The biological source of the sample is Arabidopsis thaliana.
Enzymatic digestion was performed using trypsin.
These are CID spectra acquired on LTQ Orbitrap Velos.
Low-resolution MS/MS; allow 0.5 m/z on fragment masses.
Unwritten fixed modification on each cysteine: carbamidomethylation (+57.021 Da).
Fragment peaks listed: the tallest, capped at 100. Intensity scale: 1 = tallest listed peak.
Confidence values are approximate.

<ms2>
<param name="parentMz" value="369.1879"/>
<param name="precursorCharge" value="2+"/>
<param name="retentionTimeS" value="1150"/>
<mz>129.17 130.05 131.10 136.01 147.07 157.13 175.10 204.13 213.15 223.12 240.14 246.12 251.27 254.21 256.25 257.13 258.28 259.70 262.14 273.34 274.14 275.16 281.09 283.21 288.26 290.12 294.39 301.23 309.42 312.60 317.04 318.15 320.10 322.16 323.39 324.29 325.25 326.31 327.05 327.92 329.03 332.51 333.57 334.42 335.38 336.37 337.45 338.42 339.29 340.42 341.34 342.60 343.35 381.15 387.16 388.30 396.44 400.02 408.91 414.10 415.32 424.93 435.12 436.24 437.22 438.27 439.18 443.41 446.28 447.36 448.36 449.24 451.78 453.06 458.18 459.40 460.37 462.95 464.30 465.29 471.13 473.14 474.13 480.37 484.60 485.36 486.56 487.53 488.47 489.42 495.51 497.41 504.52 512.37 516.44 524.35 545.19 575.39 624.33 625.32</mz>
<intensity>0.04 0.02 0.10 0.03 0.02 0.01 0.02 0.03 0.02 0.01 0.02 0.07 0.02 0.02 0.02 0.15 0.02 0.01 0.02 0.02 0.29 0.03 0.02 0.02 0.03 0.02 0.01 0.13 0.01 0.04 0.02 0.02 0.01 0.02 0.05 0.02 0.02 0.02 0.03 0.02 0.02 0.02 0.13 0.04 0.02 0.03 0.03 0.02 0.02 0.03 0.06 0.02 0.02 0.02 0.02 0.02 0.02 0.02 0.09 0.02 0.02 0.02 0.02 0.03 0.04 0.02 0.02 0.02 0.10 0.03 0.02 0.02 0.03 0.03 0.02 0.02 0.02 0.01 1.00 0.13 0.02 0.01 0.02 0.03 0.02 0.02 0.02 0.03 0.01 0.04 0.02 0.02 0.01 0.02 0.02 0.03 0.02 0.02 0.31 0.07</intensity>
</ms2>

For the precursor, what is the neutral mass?
M = (m/z − 1.00728) × 2 = 736.361 Da.

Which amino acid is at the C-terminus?
Lysine, i.e. K.

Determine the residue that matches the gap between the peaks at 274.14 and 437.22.
Between the peaks lies a gap of 163.08, matching tyrosine (Y), for which the residue mass is 163.06.

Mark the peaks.
129.17 -> y_1-H2O, 136.01 -> Y immonium, 204.13 -> y_2, 246.12 -> a_3, 257.13 -> b_3-NH3, 274.14 -> b_3, 301.23 -> y_3, 437.22 -> b_4, 446.28 -> y_4-H2O, 464.30 -> y_4, 465.29 -> y_4 iso1

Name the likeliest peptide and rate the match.
MAAYPGK
Assignment confidence: 85%
Runners-up: none

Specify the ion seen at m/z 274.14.
For m/z 274.14, the assignment is b_3: the first 3 residues (MAA), charge 1+.

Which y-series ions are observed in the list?
y2, y3 and y4.

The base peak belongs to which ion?
Ion: y_4. m/z: 464.30. Corresponds to the last 4 residues (YPGK), charge 1+.

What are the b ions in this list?
b3 and b4.